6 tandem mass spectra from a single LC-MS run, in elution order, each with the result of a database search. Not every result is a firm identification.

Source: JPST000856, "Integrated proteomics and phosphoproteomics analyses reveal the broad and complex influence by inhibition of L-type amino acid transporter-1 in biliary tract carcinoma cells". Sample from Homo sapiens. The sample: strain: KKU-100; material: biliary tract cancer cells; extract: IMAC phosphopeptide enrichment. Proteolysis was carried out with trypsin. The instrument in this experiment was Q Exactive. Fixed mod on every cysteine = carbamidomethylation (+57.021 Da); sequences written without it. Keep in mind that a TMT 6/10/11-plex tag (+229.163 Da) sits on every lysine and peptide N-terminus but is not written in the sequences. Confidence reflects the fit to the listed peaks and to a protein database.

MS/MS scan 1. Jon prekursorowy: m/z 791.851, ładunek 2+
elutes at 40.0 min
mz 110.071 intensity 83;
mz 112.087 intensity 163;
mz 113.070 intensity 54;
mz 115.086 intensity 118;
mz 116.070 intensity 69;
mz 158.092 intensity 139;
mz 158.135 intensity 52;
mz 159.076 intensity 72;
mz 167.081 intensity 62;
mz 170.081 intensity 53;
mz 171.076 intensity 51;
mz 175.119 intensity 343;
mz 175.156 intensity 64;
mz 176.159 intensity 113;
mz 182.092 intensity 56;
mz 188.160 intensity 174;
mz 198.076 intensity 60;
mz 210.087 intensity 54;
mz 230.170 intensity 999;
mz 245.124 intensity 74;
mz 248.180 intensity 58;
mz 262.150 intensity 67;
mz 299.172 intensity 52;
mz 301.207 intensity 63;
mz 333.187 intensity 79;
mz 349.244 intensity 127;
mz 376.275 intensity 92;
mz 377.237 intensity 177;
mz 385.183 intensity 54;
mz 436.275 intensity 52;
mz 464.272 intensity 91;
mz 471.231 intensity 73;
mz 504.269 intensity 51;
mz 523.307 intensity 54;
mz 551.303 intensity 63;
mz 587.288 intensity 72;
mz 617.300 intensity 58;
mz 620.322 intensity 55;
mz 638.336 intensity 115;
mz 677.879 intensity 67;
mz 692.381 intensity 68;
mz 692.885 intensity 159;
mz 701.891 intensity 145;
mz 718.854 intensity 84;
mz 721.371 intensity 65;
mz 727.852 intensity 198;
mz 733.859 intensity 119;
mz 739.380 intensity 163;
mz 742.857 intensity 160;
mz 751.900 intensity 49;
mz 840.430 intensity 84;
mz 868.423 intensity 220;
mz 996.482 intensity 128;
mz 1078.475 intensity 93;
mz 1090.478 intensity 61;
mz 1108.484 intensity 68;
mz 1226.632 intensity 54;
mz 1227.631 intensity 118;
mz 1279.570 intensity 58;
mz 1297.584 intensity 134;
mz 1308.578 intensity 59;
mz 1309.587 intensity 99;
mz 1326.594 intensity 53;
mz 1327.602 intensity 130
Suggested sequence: FSSSTEQSS[Phospho]ASR
Estimated confidence: fair, 75%
Next best: FSSSTEQS[Phospho]SASR - speculative, 25%
Observed mass: 1581.687 Da
Peak identities for the leading candidate: y1 (175.12); y2 (262.15); y3 (333.19); b1 (377.24); b2 (464.27); b3 (551.30); b4 (638.34); b5 (739.38); b6 (868.42); b7 (996.48); y1-NH3 (158.09); y2-NH3 (245.12); y6-H3PO4 (617.30); y11-H3PO4 (1108.48); b4-H2O (620.32); b5-H2O (721.37); a1 (349.24); a2 (436.28); a3 (523.31); a6 (840.43); parent-H3PO4^2 (742.86); Imm-R-NH3 (112.09); tag ion (230.17)

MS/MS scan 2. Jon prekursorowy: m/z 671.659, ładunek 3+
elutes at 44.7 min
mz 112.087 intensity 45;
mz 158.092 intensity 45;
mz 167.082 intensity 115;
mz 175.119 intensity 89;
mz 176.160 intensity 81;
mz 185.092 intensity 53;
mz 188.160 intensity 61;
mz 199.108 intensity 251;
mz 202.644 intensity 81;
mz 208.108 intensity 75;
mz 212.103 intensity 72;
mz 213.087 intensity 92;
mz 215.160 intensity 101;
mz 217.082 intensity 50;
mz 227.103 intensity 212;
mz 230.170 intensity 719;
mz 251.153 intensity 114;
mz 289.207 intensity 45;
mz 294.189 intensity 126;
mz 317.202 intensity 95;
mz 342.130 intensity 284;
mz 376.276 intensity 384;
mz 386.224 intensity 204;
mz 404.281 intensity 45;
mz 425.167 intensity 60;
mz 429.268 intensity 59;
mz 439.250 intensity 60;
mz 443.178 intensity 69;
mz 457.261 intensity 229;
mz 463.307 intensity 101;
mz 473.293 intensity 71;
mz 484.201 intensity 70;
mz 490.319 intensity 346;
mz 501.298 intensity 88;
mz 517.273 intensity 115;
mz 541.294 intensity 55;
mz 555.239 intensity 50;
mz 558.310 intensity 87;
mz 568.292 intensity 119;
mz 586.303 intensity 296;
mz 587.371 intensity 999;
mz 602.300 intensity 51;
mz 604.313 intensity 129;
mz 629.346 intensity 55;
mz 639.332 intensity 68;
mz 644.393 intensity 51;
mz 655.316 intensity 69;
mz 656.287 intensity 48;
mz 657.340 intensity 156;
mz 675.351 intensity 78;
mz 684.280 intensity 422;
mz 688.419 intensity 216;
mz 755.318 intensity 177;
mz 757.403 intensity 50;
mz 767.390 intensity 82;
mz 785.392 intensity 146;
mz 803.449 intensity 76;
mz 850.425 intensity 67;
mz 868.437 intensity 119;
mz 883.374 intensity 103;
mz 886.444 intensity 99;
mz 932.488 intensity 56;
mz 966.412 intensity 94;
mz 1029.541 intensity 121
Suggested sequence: SS[Phospho]AEAQTPEDTPNK
Estimated confidence: good, 95%
Next best: none
Formula: C75[13C]8H136N19[15N]2O34P
Cleavages seen: 13 of 13
Protein match: Trans-Golgi network integral membrane protein 2 (TGOLN2, O43493)
Location: 70-83
Observed mass: 2011.955 Da
Peak identities: y1 (376.28); y2 (490.32); y3 (587.37); y3^2 (294.19); y4 (688.42); y5 (803.45); y6 (932.49); y7 (1029.54); b1 (317.20); b2 (484.20); b3 (555.24); b4 (684.28); b5 (755.32); b6 (883.37); y2-NH3 (473.29); b2-H3PO4 (386.22); b3-H3PO4 (457.26); b4-H3PO4 (586.30); b5-H3PO4 (657.34); b6-H3PO4 (785.39); b7-H3PO4 (886.44); b7-H2O (966.41); a1 (289.21); a4 (656.29); int. TP (199.11); int. PN (212.10); int. DT (217.08); int. PE (227.10); int. PED (342.13); int. TPED (443.18); tag ion (230.17)

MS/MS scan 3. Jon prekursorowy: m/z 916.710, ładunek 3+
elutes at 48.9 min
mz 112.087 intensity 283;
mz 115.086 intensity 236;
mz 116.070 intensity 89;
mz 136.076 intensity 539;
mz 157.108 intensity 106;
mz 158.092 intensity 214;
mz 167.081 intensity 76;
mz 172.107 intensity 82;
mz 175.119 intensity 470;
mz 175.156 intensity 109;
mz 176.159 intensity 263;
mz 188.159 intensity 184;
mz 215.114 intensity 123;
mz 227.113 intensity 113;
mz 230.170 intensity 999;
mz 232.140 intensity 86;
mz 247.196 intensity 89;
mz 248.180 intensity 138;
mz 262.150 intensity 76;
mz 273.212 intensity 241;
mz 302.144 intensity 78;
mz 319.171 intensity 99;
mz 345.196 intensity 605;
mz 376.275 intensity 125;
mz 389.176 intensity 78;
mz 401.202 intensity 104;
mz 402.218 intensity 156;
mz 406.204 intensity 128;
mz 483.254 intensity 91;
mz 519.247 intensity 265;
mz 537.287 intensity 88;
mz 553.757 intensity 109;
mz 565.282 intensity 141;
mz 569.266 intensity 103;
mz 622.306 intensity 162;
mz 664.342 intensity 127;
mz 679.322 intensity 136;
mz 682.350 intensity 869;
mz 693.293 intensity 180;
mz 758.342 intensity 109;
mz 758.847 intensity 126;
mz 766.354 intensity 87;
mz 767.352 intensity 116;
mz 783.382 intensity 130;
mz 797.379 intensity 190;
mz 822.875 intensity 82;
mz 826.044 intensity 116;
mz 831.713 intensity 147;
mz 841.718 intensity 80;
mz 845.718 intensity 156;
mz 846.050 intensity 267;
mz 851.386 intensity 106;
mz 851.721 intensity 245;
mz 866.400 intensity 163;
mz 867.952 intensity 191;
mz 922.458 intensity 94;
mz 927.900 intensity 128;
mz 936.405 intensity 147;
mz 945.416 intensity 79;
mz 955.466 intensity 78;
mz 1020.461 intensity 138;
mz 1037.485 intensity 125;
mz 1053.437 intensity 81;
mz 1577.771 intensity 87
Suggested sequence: DGYGGSRDS[Phospho]YSSSRS[Phospho]DLYSSGR
Estimated confidence: tentative, 55%
Next best: DGYGGSRDS[Phospho]YSSS[Phospho]RSDLYSSGR - speculative, 5%; DGYGGSRDS[Phospho]YSS[Phospho]SRSDLYSSGR - speculative, 5%; DGYGGSRDS[Phospho]YS[Phospho]SSRSDLYSSGR - speculative, 5%
Observed mass: 2747.108 Da
Peak identities for the leading candidate: y1 (175.12); y2 (232.14); y3 (319.17); y4 (406.20); y5 (569.27); y6 (682.35); y7 (797.38); b1 (345.20); b2 (402.22); b3 (565.28); b4 (622.31); b5 (679.32); b6 (766.35); b7 (922.46); b8 (1037.49); b8^2 (519.25); y1-H2O (157.11); y1-NH3 (158.09); y2-NH3 (215.11); y3-NH3 (302.14); y4-NH3 (389.18); y6-H2O (664.34); y8-H3PO4 (866.40); b8-NH3 (1020.46); b9-H3PO4^2 (553.76); a3 (537.29); Imm-R-NH3 (112.09); Imm-Y (136.08); tag ion (230.17)

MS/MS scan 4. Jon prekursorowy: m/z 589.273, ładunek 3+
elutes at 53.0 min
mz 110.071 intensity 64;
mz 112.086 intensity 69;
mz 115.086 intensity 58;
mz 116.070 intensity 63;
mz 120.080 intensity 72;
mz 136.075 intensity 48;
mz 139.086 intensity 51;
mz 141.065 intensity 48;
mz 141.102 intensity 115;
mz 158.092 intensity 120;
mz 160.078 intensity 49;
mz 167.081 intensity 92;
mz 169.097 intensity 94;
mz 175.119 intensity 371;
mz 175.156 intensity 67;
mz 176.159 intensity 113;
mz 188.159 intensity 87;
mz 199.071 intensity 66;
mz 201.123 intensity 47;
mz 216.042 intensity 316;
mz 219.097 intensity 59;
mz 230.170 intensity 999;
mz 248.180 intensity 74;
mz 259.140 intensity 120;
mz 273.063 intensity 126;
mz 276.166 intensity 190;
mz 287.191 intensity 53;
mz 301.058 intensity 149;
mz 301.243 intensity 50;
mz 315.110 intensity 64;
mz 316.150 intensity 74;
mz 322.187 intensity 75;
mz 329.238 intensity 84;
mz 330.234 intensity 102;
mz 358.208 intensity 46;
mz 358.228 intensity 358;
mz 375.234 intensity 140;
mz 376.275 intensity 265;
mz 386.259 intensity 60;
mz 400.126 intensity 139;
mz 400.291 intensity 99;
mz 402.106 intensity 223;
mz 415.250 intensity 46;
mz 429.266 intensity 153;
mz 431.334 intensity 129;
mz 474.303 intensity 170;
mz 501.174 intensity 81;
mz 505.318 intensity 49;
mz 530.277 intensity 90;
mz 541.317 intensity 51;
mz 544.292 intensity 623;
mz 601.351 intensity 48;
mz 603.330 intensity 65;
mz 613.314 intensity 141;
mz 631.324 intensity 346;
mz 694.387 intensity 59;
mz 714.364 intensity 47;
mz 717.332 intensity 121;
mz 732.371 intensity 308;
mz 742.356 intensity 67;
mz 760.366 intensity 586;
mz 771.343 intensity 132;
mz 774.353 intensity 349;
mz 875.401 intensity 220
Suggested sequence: QADSEMTGY[Phospho]VVTR
Estimated confidence: firm, 98%
Next best: none
Formula: C68[13C]4H118N18[15N]O28PS
Cleavages seen: 12 of 12
Protein match: Mitogen-activated protein kinase 12 (MAPK12, P53778)
Location: 177-189
Observed mass: 1764.797 Da
Peak identities: y1 (175.12); y2 (276.17); y3 (375.23); y4 (474.30); y5 (717.33); y6 (774.35); y7 (875.40); b1 (358.23); b2 (429.27); b3 (544.29); b4 (631.32); b5 (760.37); y1-NH3 (158.09); y2-NH3 (259.14); y3-NH3 (358.21); b4-H2O (613.31); b5-H2O (742.36); a1 (330.23); a4 (603.33); a5 (732.37); int. VT (201.12); int. GY[Phospho]-CO (273.06); int. GY[Phospho] (301.06); int. GY[Phospho]V (400.13); int. TGY[Phospho] (402.11); int. TGY[Phospho]V (501.17); Imm-R-NH3 (112.09); Imm-Y (136.08); Imm-Y(ph) (216.04); tag ion (230.17)

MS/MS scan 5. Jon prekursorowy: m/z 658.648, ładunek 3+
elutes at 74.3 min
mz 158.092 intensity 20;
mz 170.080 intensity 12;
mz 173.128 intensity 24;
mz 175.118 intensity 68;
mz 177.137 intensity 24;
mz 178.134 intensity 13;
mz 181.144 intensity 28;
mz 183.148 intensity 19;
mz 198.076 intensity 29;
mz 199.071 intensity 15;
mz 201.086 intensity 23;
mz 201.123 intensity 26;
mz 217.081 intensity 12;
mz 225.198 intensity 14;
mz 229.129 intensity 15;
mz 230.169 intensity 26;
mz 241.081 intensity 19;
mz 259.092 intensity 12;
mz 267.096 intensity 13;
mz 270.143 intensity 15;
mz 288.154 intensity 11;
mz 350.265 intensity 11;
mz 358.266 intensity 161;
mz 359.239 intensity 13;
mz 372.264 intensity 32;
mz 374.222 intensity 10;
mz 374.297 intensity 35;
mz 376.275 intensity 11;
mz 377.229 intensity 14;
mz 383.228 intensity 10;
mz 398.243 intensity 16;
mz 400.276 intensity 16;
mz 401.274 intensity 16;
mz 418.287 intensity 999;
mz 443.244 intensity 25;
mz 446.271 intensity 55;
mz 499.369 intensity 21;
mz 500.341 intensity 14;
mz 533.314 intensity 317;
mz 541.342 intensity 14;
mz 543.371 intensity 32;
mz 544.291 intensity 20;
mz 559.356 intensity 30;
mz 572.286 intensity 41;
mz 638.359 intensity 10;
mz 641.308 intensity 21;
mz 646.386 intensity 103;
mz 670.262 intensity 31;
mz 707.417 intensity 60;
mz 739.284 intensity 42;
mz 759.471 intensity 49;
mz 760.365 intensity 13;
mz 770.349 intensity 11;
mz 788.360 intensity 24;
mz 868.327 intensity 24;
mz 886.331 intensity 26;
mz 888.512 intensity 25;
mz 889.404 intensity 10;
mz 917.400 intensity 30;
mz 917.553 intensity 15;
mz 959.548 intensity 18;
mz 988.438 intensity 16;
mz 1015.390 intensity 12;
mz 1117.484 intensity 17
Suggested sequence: SGS[Phospho]ESEEAELSLSLAR
Estimated confidence: good, 95%
Next best: none
Formula: C75[13C]4H134N20[15N]O35P
Cleavages seen: 11 of 15
Protein match: LysM and putative peptidoglycan-binding domain-containing protein 2 (LYSMD2, Q8IV50)
Location: 31-46
Observed mass: 1972.922 Da
Peak identities: y1 (175.12); y3 (359.24); y4 (446.27); y5 (559.36); y6 (646.39); y7 (759.47); y8 (888.51); y9 (959.55); b2 (374.22); b4 (670.26); b6 (886.33); y1-NH3 (158.09); y2-NH3 (229.13); y5-H2O (541.34); b3-H3PO4 (443.24); b4-H3PO4 (572.29); b5-H2O (739.28); b6-H3PO4 (788.36); b6-H2O (868.33); b7-H3PO4 (917.40); b8-H3PO4 (988.44); b9-H3PO4 (1117.48); int. SLS-H2O (270.14); int. SLS (288.15); tag ion (230.17)

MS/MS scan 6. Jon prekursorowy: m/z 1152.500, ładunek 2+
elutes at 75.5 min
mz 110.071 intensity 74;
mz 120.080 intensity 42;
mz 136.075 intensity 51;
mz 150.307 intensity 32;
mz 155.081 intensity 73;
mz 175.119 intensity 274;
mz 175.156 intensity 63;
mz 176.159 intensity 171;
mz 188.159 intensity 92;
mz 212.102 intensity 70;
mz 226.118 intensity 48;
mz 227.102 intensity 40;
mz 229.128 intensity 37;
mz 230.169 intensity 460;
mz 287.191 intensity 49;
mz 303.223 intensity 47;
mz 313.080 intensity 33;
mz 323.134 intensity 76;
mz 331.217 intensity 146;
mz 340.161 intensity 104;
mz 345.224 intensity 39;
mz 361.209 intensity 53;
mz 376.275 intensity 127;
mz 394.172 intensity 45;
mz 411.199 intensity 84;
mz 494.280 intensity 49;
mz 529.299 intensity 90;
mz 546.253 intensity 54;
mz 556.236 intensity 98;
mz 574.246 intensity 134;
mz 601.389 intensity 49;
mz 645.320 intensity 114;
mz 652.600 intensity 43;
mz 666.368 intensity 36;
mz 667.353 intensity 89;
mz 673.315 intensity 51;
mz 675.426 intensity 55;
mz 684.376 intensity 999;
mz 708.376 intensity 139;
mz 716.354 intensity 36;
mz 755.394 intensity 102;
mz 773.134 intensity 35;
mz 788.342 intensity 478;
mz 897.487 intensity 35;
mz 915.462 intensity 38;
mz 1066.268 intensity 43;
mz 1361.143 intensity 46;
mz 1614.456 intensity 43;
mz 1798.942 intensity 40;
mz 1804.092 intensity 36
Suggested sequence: TY[Phospho]VDPFTY[Phospho]EDPNQAVR
Estimated confidence: tentative, 60%
Next best: TY[Phospho]VDPFT[Phospho]YEDPNQAVR - speculative, 30%
Protein match: Ephrin type-A receptor 4 (EPHA4, P54764)
Location: 595-610
Observed mass: 2302.985 Da
Peak identities for the leading candidate: y1 (175.12); y3 (345.22); y6 (684.38); b1 (331.22); b2 (574.25); b3 (673.32); b4 (788.34); y6-NH3 (667.35); b2-H2O (556.24); a1 (303.22); a2 (546.25); a3 (645.32); int. PN (212.10); int. PNQ (340.16); int. PNQA (411.20); Imm-F (120.08); Imm-Y (136.08); tag ion (230.17)